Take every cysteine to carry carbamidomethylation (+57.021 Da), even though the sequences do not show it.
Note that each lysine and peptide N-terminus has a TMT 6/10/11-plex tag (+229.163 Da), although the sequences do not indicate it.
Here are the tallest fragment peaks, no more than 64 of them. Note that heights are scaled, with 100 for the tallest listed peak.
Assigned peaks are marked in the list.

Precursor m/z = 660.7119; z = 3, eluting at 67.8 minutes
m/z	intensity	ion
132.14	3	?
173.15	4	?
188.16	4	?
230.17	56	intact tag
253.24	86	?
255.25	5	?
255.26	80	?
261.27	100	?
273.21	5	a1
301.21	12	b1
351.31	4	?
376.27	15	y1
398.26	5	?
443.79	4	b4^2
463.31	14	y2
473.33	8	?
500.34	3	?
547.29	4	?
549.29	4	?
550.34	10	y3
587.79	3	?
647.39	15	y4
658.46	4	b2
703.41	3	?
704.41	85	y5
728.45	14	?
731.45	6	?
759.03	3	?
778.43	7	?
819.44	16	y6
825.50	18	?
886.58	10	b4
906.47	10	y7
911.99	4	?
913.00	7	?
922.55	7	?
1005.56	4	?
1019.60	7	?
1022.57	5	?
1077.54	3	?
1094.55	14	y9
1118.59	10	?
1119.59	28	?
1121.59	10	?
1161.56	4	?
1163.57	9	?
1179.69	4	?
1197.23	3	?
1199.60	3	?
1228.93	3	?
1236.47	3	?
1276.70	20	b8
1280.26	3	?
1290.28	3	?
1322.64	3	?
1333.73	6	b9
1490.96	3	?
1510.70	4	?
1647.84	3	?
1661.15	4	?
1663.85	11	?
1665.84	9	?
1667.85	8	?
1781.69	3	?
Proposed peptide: AKLDTSSN[Deamidated]GPSSK - 99%
Molecular formula: C76[13C]12H149N18[15N]3O29
Calculated monoisotopic mass: 1979.1144 Da
Precursor error: -0.3 ppm
Intensity explained: 36%
Bonds covered: 10 of 12
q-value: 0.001
From protein: Microtubule-associated protein 1 (MGAL_10B001951, A0A8B6FCP0)
Neutral mass: 1979.114 Da
Stretches of unproven order: L3-D4, T5-S6

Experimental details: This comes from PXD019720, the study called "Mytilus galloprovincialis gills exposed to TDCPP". The sample comes from Mytilus galloprovincialis. Experimental condition: run type: fraction series; material: gills; mixed conditions: control, solvent control (acetone) and TDCPP 10 µg/L at 7 and 28 days; extract: high pH reversed-phase peptide fraction; fraction: fraction 5. Cleaved with trypsin. Data acquired on LTQ Orbitrap Elite.